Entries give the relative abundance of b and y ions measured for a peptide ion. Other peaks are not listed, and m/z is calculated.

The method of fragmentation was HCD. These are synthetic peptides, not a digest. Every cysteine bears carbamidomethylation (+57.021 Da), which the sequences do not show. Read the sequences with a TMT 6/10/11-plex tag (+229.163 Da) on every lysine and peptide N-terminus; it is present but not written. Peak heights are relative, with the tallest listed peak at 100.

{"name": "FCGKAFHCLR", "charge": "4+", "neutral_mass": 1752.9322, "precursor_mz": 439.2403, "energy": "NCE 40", "mz_array": [175.12,288.20,293.15,366.68,377.24,448.23,476.28,511.80,537.27,580.83,585.29,594.29,609.34,689.36,732.36,803.40], "intensity_array": [59.0,25.0,30.0,2.0,29.0,96.0,100.0,44.0,14.0,2.0,51.0,11.0,6.0,6.0,16.0,11.0], "ion": ["y1","y2","y4++","y5++","b1","y3","b4++","b5++","b2","y7++","y4","b3","y8++","y9++","y5","y6"]}

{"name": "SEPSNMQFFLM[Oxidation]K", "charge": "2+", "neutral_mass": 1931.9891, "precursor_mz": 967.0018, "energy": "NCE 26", "mz_array": [317.20,376.28,446.24,523.31,543.30,630.33,636.40,744.37,783.46,875.41,930.53,1003.47,1058.59,1150.54,1189.63,1297.61,1410.69,1487.76,1616.80], "intensity_array": [15.0,25.0,100.0,14.0,3.0,6.0,12.0,18.0,12.0,11.0,11.0,13.0,8.0,15.0,5.0,11.0,13.0,34.0,3.0], "ion": ["b1","y1","b2","y2","b3","b4","y3","b5","y4","b6","y5","b7","y6","b8","y7","b9","b10","y10","y11"]}